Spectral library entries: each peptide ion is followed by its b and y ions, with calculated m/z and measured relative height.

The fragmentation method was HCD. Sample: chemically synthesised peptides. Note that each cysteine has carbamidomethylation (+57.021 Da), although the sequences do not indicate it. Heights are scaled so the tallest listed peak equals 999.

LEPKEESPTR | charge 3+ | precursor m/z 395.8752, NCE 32
175.119   414 = y1
187.113   37 = y3^2
243.134   267 = b2
276.167   28 = y2
373.219   206 = y3
423.719   283 = y7^2
460.251   349 = y4
472.246   398 = y8^2
589.294   348 = y5
718.337   999 = y6
846.432   319 = y7

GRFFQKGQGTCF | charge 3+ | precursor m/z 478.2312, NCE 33
166.086   999 = y1
214.130   90 = b2
318.666   27 = b5^2
326.117   140 = y2
361.198   76 = b3
382.714   20 = b6^2
411.224   56 = b7^2
475.254   68 = b8^2
503.764   47 = b9^2
508.267   249 = b4
554.288   130 = b10^2
634.304   23 = b11^2
636.325   557 = b5
764.420   124 = b6
821.442   49 = b7
949.500   32 = b8

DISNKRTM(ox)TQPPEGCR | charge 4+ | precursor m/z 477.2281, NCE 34
175.119   279 = y1
196.589   25 = y3^2
229.118   284 = b2
309.637   171 = y5^2
316.150   56 = b3
335.150   60 = y2
355.178   63 = b9^3
358.163   623 = y6^2
392.171   795 = y3
397.864   26 = b10^3
430.215   44 = b11^3
481.740   45 = b8^2
521.214   625 = y4
532.264   230 = b9^2
558.288   206 = b5
559.931   42 = y14^3
596.293   547 = b10^2
618.266   999 = y5
644.819   34 = b11^2
715.319   209 = y6

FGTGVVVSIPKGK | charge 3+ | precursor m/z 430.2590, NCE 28
147.113   10 = y1
204.134   77 = y2
205.097   146 = b2
215.145   89 = y4^2
271.687   13 = y5^2
306.145   29 = b3
315.203   22 = y6^2
332.229   38 = y3
363.166   26 = b4
364.737   62 = y7^2
414.271   47 = y8^2
429.282   999 = y4
462.235   131 = b5
463.805   25 = y9^2
492.316   68 = y10^2
542.366   105 = y5
542.840   61 = y11^2
561.303   99 = b6
571.351   84 = y12^2
629.398   506 = y6
660.372   13 = b7
728.466   305 = y7
747.404   12 = b8
827.535   170 = y8
926.603   7 = y9
983.625   12 = y10

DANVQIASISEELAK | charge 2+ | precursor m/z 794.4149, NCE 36
147.113   141 = y1
187.071   451 = b2
218.150   139 = y2
301.114   999 = b3
331.234   180 = y3
400.183   322 = b4
460.277   211 = y4
528.241   198 = b5
589.319   140 = y5
641.325   85 = b6
676.351   274 = y6
712.362   110 = b7
789.435   146 = y7
876.467   233 = y8
947.504   448 = y9
1060.589   263 = y10
1188.647   136 = y11

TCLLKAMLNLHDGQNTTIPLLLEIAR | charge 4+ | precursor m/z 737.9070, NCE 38
175.119   168 = y1
246.156   43 = y2
262.086   356 = b2
359.240   115 = y3
375.170   370 = b3
462.797   131 = y8^2
488.283   181 = y4
523.280   18 = b9^2
601.367   322 = y5
616.349   18 = b5
635.358   10 = y17^3
648.352   17 = b11^2
687.386   75 = b6
705.865   57 = b12^2
714.451   429 = y6
734.376   37 = b13^2
798.405   119 = b14^2
818.426   45 = b7
827.535   172 = y7
855.427   80 = b15^2
905.951   12 = b16^2
924.588   999 = y8
931.510   42 = b8
956.474   14 = b17^2
1037.672   37 = y9
1045.553   24 = b9
1138.719   21 = y10
1158.637   24 = b10
1295.690   20 = b23^2
1295.696   20 = b11
1410.723   16 = b12

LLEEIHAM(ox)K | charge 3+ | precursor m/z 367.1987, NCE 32
147.113   468 = y1
227.175   198 = b2
251.626   334 = y4^2
294.148   482 = y2
308.168   169 = y5^2
356.218   11 = b3
365.185   852 = y3
372.689   44 = y6^2
437.210   100 = y7^2
493.752   38 = y8^2
502.244   999 = y4
615.328   380 = y5
744.371   411 = y6
873.413   281 = y7

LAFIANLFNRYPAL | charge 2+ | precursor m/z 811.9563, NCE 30
132.102   20 = y1
185.128   477 = b2
203.139   59 = y2
300.192   663 = y3
332.197   999 = b3
445.281   101 = b4
463.255   93 = y4
497.279   9 = y8^2
516.318   48 = b5
580.832   60 = b10^2
589.819   3 = y10^2
619.356   116 = y5
630.361   58 = b6
646.362   11 = y11^2
662.364   4 = b11^2
733.399   188 = y6
743.445   45 = b7
880.468   414 = y7
993.552   150 = y8
1004.556   7 = b9
1107.595   281 = y9
1160.657   113 = b10
1178.632   426 = y10
1291.716   110 = y11
1323.721   136 = b11
1438.784   31 = y12
1491.811   4 = b13
1509.821   8 = y13

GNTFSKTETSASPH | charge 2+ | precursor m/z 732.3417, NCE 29
156.077   342 = y1
172.072   91 = b2
253.130   999 = y2
273.119   227 = b3
340.162   157 = y3
411.199   47 = y4
420.188   39 = b4
479.235   40 = y9^2
498.231   77 = y5
507.220   54 = b5
522.751   47 = y10^2
527.246   9 = b10^2
562.765   7 = b11^2
596.286   114 = y11^2
599.278   105 = y6
606.281   15 = b12^2
635.315   38 = b6
646.810   151 = y12^2
654.807   18 = b13^2
703.831   21 = y13^2
728.321   87 = y7
736.362   61 = b7
829.369   253 = y8
865.405   62 = b8
957.464   107 = y9
966.453   37 = b9
1044.496   206 = y10
1053.485   22 = b10
1124.522   54 = b11
1191.564   75 = y11
1211.554   225 = b12
1292.612   21 = y12
1308.607   20 = b13

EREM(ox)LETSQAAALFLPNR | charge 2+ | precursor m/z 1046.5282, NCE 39
175.119   999 = y1
286.151   323 = b2
386.215   928 = y3
415.194   139 = b3
499.299   270 = y4
596.269   165 = b10^2
646.367   191 = y5
759.451   147 = y6
830.488   165 = y7
901.525   287 = y8
972.562   263 = y9
1100.621   173 = y10
1187.653   441 = y11
1288.701   558 = y12
1417.743   368 = y13
1530.828   293 = y14